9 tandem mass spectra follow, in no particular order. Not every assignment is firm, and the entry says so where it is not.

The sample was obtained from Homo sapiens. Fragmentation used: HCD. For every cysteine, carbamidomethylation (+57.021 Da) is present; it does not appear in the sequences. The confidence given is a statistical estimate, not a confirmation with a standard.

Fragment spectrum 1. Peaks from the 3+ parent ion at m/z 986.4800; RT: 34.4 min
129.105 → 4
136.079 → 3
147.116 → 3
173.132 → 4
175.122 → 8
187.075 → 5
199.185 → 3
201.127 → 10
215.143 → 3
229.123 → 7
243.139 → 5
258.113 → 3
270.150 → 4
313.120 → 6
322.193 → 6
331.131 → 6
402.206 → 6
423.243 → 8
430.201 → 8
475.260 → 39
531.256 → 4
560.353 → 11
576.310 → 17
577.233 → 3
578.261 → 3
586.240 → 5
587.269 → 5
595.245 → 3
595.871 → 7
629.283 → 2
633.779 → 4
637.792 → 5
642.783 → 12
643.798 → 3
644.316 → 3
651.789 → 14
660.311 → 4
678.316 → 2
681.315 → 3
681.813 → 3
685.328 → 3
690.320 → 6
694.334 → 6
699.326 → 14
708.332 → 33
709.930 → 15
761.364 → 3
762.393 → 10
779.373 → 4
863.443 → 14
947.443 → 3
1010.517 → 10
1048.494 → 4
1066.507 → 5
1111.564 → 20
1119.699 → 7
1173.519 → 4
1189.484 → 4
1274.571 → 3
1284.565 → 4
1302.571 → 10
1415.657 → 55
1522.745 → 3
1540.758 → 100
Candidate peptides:
1) SEANLTCTLTGLRDASGVTFTWTPSSGK | low, 60%
Neutral mass: 2956.418 Da
Peaks accounted for: 129.11 = y1-H2O; 147.12 = y1; 331.13 = int(DASG); 475.26 = y5; 576.31 = y6; 762.39 = y7; 863.44 = y8; 1010.52 = y9; 1111.56 = y10; 1522.75 = y15-H2O; 1540.76 = y15

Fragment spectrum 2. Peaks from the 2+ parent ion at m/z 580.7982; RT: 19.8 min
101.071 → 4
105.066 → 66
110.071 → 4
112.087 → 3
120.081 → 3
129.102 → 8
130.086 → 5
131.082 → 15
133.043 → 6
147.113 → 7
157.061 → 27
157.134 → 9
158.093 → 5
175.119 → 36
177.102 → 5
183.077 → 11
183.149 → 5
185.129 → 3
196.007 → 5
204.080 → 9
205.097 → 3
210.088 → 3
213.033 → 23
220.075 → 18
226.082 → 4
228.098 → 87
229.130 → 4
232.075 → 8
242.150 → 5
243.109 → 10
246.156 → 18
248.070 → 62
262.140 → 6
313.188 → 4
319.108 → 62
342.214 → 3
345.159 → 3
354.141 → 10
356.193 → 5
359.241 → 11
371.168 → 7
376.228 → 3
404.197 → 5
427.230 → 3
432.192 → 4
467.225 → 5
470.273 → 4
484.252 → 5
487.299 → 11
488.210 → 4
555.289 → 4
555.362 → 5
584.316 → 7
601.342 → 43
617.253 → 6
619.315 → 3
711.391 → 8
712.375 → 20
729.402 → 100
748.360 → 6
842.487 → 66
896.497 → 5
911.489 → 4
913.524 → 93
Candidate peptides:
1) SCAIQNQLAR | high, 99%
Neutral mass: 1159.582 Da | Order taken from the database: S1-C2
Peaks accounted for: 101.07 = imm(Q); 112.09 = imm(R-NH3); 133.04 = imm(C(cam)); 157.13 = int(AI-CO); 158.09 = y1-NH3; 175.12 = y1; 185.13 = int(AI); 204.08 = int(CA-CO); 220.08 = a2; 229.13 = y2-NH3; 232.08 = int(CA); 242.15 = int(IQ); 243.11 = int(QN); 246.16 = y2; 248.07 = b2; 313.19 = int(AIQ); 319.11 = b3; 342.21 = y3-NH3; 345.16 = int(CAI); 356.19 = int(IQN); 359.24 = y3; 371.17 = int(QNQ); 404.20 = a4; 427.23 = int(AIQN); 432.19 = b4; 470.27 = y4-NH3; 484.25 = int(IQNQ); 487.30 = y4; 584.32 = y5-NH3; 601.34 = y5; 712.38 = y6-NH3; 729.40 = y6; 842.49 = y7; 896.50 = y8-NH3; 913.52 = y8

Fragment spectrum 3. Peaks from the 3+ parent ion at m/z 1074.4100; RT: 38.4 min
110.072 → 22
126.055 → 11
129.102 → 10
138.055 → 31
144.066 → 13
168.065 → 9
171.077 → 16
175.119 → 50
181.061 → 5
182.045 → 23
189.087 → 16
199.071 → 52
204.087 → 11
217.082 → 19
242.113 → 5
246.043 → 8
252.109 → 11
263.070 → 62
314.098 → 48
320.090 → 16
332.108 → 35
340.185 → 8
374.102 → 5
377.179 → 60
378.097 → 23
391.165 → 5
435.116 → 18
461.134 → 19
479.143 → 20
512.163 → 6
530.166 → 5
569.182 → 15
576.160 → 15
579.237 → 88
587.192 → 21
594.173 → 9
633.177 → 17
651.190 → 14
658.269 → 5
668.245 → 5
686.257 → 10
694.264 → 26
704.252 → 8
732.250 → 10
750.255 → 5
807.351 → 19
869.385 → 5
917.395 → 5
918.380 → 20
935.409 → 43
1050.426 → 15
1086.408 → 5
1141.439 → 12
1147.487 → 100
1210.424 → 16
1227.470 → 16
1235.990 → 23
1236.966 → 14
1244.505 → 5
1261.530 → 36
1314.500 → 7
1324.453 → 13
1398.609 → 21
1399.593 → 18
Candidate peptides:
1) TDM[Oxidation]DGVGDQCDNCPLEHNPDQLDSDSDR | fairly high, 90%
2) TDDM[Oxidation]GVGDQCDNCPLEHNPDQLDSDSDR | very low, 5%
The order of two neighbouring residues is in doubt.
Source protein: Thrombospondin-1 (THBS1, P07996) | Neutral mass: 3220.208 Da | Order taken from the database: T1-D2, M3-D4, G5-N12, P14-H17, S24-D25, S26-D27
Peaks accounted for under the best match: 110.07 = imm(H); 175.12 = y1; 189.09 = a2; 199.07 = b2-H2O; 217.08 = b2; 252.11 = int(HN); 263.07 = int(DM[Oxidation]); 320.09 = int(M[Oxidation]DG); 340.19 = int(PLE); 377.18 = y3; 378.10 = int(DM[Oxidation]D); 435.12 = int(DM[Oxidation]DG); 461.13 = b4-H2O; 479.14 = b4; 579.24 = y5; 694.26 = y6; 807.35 = y7; 869.39 = y15(2+); 917.40 = y8-H2O; 918.38 = y8-NH3; 935.41 = y8; 1050.43 = y9; 1086.41 = b19(2+); 1147.49 = y10; 1244.51 = y11-NH3; 1261.53 = y11; 1324.45 = b12

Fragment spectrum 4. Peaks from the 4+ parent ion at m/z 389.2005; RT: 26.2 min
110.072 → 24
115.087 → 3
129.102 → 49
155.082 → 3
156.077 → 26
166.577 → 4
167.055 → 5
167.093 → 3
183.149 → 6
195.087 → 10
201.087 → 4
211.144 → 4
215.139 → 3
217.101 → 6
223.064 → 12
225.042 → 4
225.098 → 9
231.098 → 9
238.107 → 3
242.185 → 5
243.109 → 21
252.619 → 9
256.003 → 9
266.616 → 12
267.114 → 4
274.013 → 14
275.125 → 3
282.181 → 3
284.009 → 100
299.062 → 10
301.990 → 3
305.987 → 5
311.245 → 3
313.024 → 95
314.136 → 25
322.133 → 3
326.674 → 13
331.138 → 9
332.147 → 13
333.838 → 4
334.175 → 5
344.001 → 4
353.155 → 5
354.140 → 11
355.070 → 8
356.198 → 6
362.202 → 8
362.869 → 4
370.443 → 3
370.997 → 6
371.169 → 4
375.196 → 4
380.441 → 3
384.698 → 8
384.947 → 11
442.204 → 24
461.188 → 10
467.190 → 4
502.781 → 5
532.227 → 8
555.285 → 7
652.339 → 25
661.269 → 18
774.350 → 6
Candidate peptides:
1) GHHEAEIKPLAQSH | high, 99%
Source protein: Myoglobin (MB, P02144) | Neutral mass: 1552.773 Da | Order taken from the database: G1-H2
Peaks accounted for: 110.07 = imm(H); 156.08 = y1; 166.58 = b3(2+); 167.09 = a2; 183.15 = int(PL-CO); 195.09 = b2; 201.09 = int(EA); 211.14 = int(PL); 225.10 = y2-H2O; 231.10 = b4(2+); 242.19 = int(IK); 243.11 = y2; 266.62 = b5(2+); 275.13 = int(HH); 282.18 = int(PLA); 314.14 = b3-H2O; 322.13 = b6-H2O(2+); 326.67 = y6(2+); 331.14 = b6(2+); 332.15 = b3; 333.84 = b9(3+); 334.18 = b9(3+) M+1; 353.16 = y3-H2O; 354.14 = y3-NH3; 371.17 = y3; 384.70 = parent-H2O(4+); 384.95 = parent-NH3(4+); 442.20 = y4; 461.19 = b4; 467.19 = int(HEAE); 502.78 = y9-H2O(2+); 532.23 = b5; 555.29 = y5; 652.34 = y6; 661.27 = b6; 774.35 = b7

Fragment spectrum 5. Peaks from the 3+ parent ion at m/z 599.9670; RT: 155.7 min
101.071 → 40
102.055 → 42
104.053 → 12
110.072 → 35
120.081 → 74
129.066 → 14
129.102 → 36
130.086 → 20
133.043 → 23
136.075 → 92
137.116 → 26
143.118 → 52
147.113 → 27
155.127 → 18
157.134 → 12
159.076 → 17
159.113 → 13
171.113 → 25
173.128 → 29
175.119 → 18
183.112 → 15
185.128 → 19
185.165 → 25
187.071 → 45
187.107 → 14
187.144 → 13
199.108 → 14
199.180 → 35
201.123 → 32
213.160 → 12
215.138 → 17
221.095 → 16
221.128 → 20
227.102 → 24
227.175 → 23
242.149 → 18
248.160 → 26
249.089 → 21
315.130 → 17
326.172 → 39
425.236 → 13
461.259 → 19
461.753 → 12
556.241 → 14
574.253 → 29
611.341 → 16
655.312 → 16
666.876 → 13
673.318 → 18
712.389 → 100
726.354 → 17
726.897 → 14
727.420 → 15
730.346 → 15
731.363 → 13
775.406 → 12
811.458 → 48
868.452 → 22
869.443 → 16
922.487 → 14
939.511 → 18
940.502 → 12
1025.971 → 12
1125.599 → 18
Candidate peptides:
1) M[Oxidation]TPEVVGEQVTSYLTK | high, 99%
Source protein: Cytosolic non-specific dipeptidase (CNDP2, Q96KP4) | Neutral mass: 1796.879 Da | Order taken from the database: M1-T2, P3-V5, S12-L14
Peaks accounted for: 101.07 = imm(Q); 102.06 = imm(E); 104.05 = imm(M); 129.10 = y1-H2O; 130.09 = y1-NH3; 136.08 = imm(Y); 147.11 = y1; 221.10 = a2; 248.16 = y2; 249.09 = b2; 315.13 = int(GEQ); 326.17 = int(PEV); 425.24 = int(PEVV); 461.26 = y8-H2O(2+); 461.75 = y8-NH3(2+); 556.24 = b5-H2O; 574.25 = b5; 611.34 = y5; 655.31 = b6-H2O; 673.32 = b6; 712.39 = y6; 730.35 = b7; 775.41 = y14(2+); 811.46 = y7; 922.49 = y8-NH3; 939.51 = y8

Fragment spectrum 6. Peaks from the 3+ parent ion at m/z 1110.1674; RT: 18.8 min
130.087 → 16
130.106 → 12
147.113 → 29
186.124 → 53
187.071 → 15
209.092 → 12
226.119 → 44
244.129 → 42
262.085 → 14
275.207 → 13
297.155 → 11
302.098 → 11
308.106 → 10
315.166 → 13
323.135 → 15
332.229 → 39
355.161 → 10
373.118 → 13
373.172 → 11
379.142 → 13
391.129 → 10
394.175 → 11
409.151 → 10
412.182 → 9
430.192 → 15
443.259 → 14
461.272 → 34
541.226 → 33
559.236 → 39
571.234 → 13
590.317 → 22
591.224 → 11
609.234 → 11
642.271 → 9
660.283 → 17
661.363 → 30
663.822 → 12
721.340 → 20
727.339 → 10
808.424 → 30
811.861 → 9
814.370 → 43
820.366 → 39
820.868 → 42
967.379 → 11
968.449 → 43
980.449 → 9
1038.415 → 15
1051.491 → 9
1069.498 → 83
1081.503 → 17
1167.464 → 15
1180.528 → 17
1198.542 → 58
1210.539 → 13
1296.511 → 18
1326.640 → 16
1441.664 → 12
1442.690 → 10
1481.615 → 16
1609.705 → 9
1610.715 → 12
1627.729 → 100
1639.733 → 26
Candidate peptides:
1) VMDDFAAFVEKCCKADDKETCFAEEGKK | fairly high, 90%
Source protein: Albumin (ALB, P02768) | Neutral mass: 3327.480 Da | Order taken from the database: V1-K14, A15-D16, F22-A23
Peaks accounted for: 130.09 = y1-NH3; 147.11 = y1; 186.12 = int(GK); 187.07 = int(AD); 244.13 = int(DK); 262.09 = int(TC); 275.21 = y2; 302.10 = int(ADD); 308.11 = int(CF); 315.17 = int(KAD); 332.23 = y3; 355.16 = int(DKE-H2O); 373.12 = int(ETC-H2O); 373.17 = int(DKE); 379.14 = int(CFA); 391.13 = int(ETC); 409.15 = int(TCF); 430.19 = int(KADD); 443.26 = y4-H2O; 461.27 = y4; 590.32 = y5; 663.82 = y11(2+); 721.34 = y12(2+); 808.42 = y7; 814.37 = y14(2+); 968.45 = y8; 1051.49 = y9-H2O; 1069.50 = y9; 1180.53 = y10-H2O; 1198.54 = y10; 1326.64 = y11; 1441.66 = y12; 1609.71 = y14-H2O; 1610.72 = y14-NH3; 1627.73 = y14

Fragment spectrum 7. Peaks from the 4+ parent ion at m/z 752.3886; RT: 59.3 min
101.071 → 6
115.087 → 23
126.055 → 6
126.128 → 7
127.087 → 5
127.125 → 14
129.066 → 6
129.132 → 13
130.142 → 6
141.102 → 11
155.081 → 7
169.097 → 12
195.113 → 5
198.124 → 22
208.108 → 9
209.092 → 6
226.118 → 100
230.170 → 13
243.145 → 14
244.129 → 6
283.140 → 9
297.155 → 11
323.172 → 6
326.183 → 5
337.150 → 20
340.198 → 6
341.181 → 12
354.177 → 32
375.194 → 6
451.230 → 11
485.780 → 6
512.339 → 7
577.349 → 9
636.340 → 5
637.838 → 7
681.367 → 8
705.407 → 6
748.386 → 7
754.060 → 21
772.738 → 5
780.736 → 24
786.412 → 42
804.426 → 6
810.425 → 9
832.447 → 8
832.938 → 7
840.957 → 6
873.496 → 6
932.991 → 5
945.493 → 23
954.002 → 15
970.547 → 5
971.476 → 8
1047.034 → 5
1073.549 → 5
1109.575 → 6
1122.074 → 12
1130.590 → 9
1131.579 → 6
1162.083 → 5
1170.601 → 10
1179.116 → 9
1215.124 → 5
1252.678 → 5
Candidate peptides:
1) PQQPQAPPAGQPQ[Deamidated]GPPRPPQGGRPSRPPQ | medium, 70%
2) PQQPQAPPAGQPQGPPRPPQ[Deamidated]GGRPSRPPQ | very low, 15%
The site of the modification is ambiguous.
Neutral mass: 3005.525 Da
Peaks accounted for under the best match: 101.07 = imm(Q); 127.09 = int(GP-CO); 129.07 = y1-H2O; 141.10 = int(AP-CO); 155.08 = int(GP); 169.10 = int(AP); 195.11 = int(PP); 198.12 = a2; 208.11 = b2-H2O; 209.09 = b2-NH3; 226.12 = b2; 244.13 = y2; 283.14 = int(GQP); 297.16 = int(PQA); 323.17 = y3-H2O; 326.18 = a3; 337.15 = b3-NH3; 341.18 = y3; 354.18 = b3; 451.23 = b4; 636.34 = y18(3+); 681.37 = y6; 754.06 = y22(3+); 786.41 = y23(3+); 832.45 = y16-NH3(2+); 840.96 = y16(2+); 945.49 = y18-NH3(2+); 954.00 = y18(2+); 1073.55 = y21-NH3(2+); 1122.07 = y22-NH3(2+); 1130.59 = y22(2+); 1170.60 = y23-NH3(2+); 1179.12 = y23(2+)

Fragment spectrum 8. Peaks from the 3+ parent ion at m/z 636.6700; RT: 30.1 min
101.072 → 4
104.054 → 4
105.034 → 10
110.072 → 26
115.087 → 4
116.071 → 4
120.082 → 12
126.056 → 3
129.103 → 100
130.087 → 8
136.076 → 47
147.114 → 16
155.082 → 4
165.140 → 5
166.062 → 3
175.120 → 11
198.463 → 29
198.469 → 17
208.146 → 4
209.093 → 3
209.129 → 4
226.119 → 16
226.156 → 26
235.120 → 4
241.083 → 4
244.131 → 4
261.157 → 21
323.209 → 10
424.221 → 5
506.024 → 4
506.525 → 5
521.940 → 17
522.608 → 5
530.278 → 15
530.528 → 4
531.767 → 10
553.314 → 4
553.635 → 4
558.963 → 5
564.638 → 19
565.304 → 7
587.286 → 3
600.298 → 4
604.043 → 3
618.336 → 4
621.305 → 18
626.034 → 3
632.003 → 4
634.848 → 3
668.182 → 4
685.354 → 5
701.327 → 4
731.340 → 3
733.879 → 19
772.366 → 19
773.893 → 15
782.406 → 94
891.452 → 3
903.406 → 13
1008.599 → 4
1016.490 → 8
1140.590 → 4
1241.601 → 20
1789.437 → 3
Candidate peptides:
1) SKKPPKPQLMANYYNK as its M+1 isotope | fairly high, 90%
Source protein: Eukaryotic translation initiation factor 3 subunit A (EIF3A, Q14152) | Neutral mass: 1906.988 Da (M+1 peak) | Order taken from the database: S1-K2, P7-Q8
Peaks accounted for: 101.07 = imm(Q); 104.05 = imm(M); 129.10 = y1-H2O; 130.09 = y1-NH3; 136.08 = imm(Y); 147.11 = y1; 226.12 = int(PQ); 226.16 = int(KP); 244.13 = y2-NH3; 261.16 = y2; 323.21 = int(KPP); 424.22 = y3; 521.94 = y13(3+); 564.64 = y14(3+); 587.29 = y4; 621.31 = y10(2+); 685.35 = y11(2+); 701.33 = y5; 733.88 = y12(2+); 772.37 = y6; 773.89 = y13-NH3(2+); 782.41 = y13(2+); 903.41 = y7; 1016.49 = y8; 1241.60 = y10

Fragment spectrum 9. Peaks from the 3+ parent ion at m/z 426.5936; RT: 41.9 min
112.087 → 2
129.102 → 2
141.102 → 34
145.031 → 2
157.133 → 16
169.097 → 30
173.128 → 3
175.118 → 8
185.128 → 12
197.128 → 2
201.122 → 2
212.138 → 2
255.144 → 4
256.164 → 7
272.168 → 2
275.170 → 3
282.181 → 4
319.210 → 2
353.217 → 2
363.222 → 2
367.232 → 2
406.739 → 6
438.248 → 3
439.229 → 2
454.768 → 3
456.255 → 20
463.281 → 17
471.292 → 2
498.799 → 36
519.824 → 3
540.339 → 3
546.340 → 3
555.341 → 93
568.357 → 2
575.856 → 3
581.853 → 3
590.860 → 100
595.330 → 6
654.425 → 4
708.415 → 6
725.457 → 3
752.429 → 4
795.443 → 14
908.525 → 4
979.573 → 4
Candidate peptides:
1) PALALSLRPSPR | high, 99%
Source protein: GrpE protein homolog 1, mitochondrial (GRPEL1, Q9HAV7) | Neutral mass: 1276.759 Da | Order taken from the database: L7-R8, P9-S10
Peaks accounted for: 112.09 = imm(R-NH3); 141.10 = a2; 157.13 = int(AL-CO); 169.10 = b2; 173.13 = int(LS-CO); 175.12 = y1; 185.13 = int(AL); 201.12 = int(LS); 255.14 = y2-NH3; 256.16 = int(ALA); 272.17 = y2; 282.18 = b3; 353.22 = b4; 363.22 = y6(2+); 406.74 = y7(2+); 438.25 = y4-H2O; 439.23 = y4-NH3; 454.77 = y8-NH3(2+); 456.26 = y4; 463.28 = y8(2+); 498.80 = y9(2+); 546.34 = y10-H2O(2+); 555.34 = y10(2+); 581.85 = y11-H2O(2+); 590.86 = y11(2+); 595.33 = y5-NH3; 708.42 = y6-NH3; 795.44 = y7-NH3; 908.53 = y8-NH3; 979.57 = y9-NH3